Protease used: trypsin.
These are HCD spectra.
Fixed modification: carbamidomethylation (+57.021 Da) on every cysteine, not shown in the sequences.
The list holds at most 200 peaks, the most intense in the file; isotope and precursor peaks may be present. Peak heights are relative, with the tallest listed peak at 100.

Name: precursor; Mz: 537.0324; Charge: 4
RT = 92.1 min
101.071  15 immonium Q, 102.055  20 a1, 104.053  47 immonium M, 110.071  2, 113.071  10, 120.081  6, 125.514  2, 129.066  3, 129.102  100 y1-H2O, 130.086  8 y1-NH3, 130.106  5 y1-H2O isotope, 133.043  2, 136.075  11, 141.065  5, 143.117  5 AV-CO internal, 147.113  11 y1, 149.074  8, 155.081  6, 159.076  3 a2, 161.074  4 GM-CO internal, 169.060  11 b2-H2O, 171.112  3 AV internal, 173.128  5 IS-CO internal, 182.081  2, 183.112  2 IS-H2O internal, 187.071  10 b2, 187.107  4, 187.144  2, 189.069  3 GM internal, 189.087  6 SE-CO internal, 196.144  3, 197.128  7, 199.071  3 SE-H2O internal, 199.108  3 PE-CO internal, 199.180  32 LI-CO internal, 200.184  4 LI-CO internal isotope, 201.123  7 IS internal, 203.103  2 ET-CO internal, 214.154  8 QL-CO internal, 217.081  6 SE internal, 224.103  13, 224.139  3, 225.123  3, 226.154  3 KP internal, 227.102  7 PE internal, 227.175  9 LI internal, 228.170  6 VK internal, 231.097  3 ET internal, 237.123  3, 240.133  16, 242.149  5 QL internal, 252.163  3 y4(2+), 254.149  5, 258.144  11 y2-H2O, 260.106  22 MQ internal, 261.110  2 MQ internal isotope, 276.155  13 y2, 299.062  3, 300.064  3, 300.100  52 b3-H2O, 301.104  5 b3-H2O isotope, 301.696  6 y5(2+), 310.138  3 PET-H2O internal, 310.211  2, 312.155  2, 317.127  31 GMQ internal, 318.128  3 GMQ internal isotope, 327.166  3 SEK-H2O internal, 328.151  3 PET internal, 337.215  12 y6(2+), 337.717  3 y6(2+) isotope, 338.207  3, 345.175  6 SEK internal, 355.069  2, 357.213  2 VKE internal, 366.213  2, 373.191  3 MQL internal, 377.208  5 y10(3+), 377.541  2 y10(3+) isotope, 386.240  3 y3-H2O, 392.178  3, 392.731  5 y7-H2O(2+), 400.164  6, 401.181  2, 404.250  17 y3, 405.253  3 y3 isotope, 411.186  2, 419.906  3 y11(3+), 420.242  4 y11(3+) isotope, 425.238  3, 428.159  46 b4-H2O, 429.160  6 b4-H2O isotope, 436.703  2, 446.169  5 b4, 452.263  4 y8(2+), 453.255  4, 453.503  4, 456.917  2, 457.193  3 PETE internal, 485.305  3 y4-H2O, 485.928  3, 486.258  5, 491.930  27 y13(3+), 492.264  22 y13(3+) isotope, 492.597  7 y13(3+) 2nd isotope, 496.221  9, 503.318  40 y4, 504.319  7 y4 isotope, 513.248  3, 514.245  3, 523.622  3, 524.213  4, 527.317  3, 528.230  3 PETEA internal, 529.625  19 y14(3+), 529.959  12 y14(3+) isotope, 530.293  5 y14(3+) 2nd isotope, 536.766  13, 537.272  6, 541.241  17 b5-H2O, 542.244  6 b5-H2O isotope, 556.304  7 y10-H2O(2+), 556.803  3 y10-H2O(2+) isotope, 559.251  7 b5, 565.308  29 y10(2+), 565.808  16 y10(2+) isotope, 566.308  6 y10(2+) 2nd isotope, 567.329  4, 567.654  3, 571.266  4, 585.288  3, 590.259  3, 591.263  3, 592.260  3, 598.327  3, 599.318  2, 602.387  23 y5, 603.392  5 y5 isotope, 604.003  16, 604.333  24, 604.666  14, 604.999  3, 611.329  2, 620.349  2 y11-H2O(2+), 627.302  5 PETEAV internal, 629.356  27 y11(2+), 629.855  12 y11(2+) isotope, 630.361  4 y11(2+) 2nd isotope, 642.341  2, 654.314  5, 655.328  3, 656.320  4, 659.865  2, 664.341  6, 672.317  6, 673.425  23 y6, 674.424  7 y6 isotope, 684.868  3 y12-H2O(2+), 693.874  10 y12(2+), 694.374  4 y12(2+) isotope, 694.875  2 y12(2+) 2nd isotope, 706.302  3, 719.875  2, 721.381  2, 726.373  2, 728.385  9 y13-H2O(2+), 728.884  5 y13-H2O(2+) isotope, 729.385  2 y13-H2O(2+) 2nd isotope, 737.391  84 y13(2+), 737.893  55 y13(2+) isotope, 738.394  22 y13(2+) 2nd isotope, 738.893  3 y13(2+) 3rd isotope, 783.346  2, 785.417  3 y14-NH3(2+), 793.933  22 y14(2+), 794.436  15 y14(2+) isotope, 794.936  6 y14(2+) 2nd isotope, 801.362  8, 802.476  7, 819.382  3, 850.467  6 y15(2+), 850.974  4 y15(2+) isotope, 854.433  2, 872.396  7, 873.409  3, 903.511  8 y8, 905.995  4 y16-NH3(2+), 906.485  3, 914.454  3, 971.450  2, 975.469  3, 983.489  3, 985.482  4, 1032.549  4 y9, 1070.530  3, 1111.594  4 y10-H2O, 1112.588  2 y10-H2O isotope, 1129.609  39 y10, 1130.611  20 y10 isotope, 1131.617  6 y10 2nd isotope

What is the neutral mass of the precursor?
Taking the proton mass 1.00728 off the m/z and then multiplying by 4 gives 2144.100 Da.

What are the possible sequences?
EGMQLISEKPETEAVVKEK
Chance of being right: 0.99

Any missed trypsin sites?
Uncut after K17; total 1.

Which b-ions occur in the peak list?
b2, b4 and b5.